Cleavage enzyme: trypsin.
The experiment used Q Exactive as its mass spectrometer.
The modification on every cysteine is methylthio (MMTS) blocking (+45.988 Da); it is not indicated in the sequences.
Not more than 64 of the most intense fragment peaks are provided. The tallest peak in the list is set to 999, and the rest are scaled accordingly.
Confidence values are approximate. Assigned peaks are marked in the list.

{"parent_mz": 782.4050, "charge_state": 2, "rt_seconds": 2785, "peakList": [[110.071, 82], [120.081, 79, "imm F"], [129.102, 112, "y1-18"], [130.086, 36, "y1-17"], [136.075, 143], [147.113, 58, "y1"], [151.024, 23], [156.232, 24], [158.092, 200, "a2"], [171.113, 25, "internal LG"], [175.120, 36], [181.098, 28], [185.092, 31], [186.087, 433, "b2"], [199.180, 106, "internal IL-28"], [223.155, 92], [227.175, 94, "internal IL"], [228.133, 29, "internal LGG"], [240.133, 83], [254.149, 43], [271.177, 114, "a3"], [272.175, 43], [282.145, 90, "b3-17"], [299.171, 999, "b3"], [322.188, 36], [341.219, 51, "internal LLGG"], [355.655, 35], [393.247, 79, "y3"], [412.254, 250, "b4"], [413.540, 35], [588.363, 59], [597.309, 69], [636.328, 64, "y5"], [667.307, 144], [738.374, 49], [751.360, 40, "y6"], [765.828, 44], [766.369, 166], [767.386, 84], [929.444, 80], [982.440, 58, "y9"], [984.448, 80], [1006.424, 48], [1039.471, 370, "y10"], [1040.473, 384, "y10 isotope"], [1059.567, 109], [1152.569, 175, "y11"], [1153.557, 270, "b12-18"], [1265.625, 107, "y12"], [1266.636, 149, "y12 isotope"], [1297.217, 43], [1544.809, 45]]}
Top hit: NAILLGGSSDNEFVK
ID confidence: 99%
Modifications: none; Share of listed intensity explained: 71%; Backbone bonds with an ion: 9 of 14; Residues whose order the peaks leave open: N1-A2, G7-S9, N11-E12, F13-V14